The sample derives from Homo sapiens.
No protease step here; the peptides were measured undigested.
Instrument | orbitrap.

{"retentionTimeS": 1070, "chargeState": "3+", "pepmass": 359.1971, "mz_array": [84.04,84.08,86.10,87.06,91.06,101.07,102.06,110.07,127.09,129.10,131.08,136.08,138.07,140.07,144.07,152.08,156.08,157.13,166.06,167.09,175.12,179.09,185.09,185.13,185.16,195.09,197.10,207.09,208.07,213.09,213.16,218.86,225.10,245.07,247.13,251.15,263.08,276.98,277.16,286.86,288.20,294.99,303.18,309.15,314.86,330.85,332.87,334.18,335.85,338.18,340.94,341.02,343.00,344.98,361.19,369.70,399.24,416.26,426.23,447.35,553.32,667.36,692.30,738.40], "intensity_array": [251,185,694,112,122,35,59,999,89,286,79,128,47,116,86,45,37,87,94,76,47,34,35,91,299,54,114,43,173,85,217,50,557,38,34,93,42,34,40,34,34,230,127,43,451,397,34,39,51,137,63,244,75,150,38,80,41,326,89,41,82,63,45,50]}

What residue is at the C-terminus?
Leucine or isoleucine, L/I.

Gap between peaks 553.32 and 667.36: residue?
The difference is 114.04, which corresponds to asparagine (N), residue mass 114.04.

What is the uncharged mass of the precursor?
1074.569 Da; that is (m/z − 1.00728) times 3.

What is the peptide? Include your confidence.
SHLANHQRI [confident]

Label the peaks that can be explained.
110.07 is imm(H), 86.10 is imm(L/I), 225.10 is b2+, 416.26 is y3+, 84.04 is imm(Q-NH3), 338.18 is b3+, 197.10 is a2+, 87.06 is imm(N), 553.32 is y4+, 369.70 is y6++, 667.36 is y5+, 738.40 is y6+, 207.09 is b2-H2O+, 399.24 is y3-NH3+, 277.16 is y4++, 334.18 is y5++, 361.19 is y6-NH3++, 101.07 is imm(Q), 288.20 is y2+

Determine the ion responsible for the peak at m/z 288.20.
Peak at m/z 288.20, assigned y2+: the last 2 residues (RI), charge 1+.

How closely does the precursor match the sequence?
A theoretical m/z of 359.1967 puts the error at +1.1 ppm.